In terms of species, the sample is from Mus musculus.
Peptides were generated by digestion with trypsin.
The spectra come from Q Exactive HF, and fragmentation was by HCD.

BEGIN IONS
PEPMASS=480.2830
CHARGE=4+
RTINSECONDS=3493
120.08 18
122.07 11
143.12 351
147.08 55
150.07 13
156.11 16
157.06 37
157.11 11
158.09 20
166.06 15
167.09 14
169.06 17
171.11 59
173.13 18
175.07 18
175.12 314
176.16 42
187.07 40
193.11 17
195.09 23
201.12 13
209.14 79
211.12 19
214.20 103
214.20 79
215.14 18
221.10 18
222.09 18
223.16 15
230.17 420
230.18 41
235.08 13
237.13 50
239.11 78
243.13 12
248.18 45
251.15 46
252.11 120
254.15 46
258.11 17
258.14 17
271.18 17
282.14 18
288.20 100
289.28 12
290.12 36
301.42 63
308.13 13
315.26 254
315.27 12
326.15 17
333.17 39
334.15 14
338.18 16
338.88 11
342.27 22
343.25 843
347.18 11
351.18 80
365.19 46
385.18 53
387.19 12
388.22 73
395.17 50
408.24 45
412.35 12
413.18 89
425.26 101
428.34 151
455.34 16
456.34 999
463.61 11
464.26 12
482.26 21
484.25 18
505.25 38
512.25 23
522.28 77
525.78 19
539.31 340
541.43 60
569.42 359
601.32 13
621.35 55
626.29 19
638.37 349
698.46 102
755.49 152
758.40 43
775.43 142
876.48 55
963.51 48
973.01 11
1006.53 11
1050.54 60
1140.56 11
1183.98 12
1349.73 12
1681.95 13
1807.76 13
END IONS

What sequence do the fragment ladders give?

Precursor: m/z 480.2830; charge: 4+; neutral mass: 1917.103 Da.

y series from the C-terminal end, starting value H2O + H+ (19.018):
y1 175.12: +156.10 = R
y2 288.20: +113.08 = L/I
y3 425.26: +137.06 = H
y4 539.31: +114.05 = N
y5 638.37: +99.06 = V
y6 775.43: +137.06 = H
y7 876.48: +101.05 = T
y8 963.51: +87.03 = S
y9 1050.54: +87.03 = S
From the end of the y ladder to the whole peptide (MH+): 867.57 = residues not identified by this step

b fragments, read from the N-terminus, starting with one proton (1.007):
b1 343.25: +342.24 = L/I with the terminal +229.16
b2 456.34: +113.09 = L/I
b3 569.42: +113.08 = L/I
b4 698.46: +129.04 = E
b5 755.49: +57.03 = G

The complement of y 1050.54 lies 113.09 from b 755.49: L/I

The peptide that matches is (+229.16)-LLLEGISSTHVNHLR, with a calculated mass of 1917.100 Da. Note that the steps do not separate L from I.

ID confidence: 0.99
Identified fragments: {"b2": 456.34, "b1": 343.25, "intact tag": 230.17, "b3": 569.42, "int. GI-CO": 143.12, "y5": 638.37, "y4": 539.31, "y1": 175.12, "a1": 315.26, "b5": 755.49, "a2": 428.34, "y6": 775.43, "int. NH": 252.11, "b4": 698.46, "y3": 425.26, "y2": 288.20, "int. SSTH": 413.18, "int. HVN": 351.18, "int. HV-CO": 209.14, "int. TH": 239.11, "y4-NH3": 522.28, "y6++": 388.22, "a3": 541.43, "y9": 1050.54, "int. GI": 171.11, "y7": 876.48, "y5-NH3": 621.35, "int. SS-CO": 147.08, "int. HV": 237.13, "y8": 963.51, "int. NHL": 365.19, "int. HL": 251.15, "y3-NH3": 408.24, "y6-NH3": 758.40, "int. EG": 187.07, "int. SS-H2O": 157.06, "y8++": 482.26, "y1-NH3": 158.09, "y9++": 525.78, "int. TH-CO": 211.12, "int. TH-H2O": 221.10, "int. LE-CO": 215.14, "int. IS-CO": 173.13, "int. SS": 175.07, "int. GIS": 258.14, "int. EG-H2O": 169.06, "y2-NH3": 271.18, "int. STH": 326.15, "int. THV": 338.18, "int. HL-CO": 223.16, "int. STH-H2O": 308.13, "int. IS": 201.12, "int. EGIS": 387.19, "int. VNHL": 464.26, "int. LE": 243.13, "y1-H2O": 157.11}